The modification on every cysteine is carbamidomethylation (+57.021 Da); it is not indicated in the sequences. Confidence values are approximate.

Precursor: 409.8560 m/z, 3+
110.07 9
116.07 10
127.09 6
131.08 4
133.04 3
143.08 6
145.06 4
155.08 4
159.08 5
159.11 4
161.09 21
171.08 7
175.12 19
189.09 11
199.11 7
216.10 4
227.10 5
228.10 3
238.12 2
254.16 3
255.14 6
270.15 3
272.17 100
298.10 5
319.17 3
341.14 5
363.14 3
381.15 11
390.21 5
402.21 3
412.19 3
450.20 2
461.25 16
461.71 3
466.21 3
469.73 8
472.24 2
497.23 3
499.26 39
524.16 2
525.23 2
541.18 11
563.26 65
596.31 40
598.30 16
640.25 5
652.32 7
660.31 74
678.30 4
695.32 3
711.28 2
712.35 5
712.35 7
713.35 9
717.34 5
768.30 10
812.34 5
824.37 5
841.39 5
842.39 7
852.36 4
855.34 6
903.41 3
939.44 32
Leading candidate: TSGAVCHQDPR
Confidence: 99%
Calculated mass: 1226.5462 Da
Bonds covered: 5 of 10
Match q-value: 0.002
Observed mass: 1226.546 Da
Order not shown by the fragments: T1-S2, G3-V5, H7-D9
Peak identities:
110.07: Imm-H
133.04: Imm-C(cam)
161.09: a2
171.08: b2-H2O
175.12: y1
189.09: b2
216.10: SGA internal
228.10: b3-H2O
254.16: y2-H2O
255.14: y2-NH3
272.17: y2
341.14: QDP internal
381.15: HQD internal
541.18: CHQD internal
652.32: y5
812.34: y6

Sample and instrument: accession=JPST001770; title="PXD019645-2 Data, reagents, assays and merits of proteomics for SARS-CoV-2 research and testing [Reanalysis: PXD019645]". Digestion: trypsin. Data acquired on Orbitrap Fusion Lumos.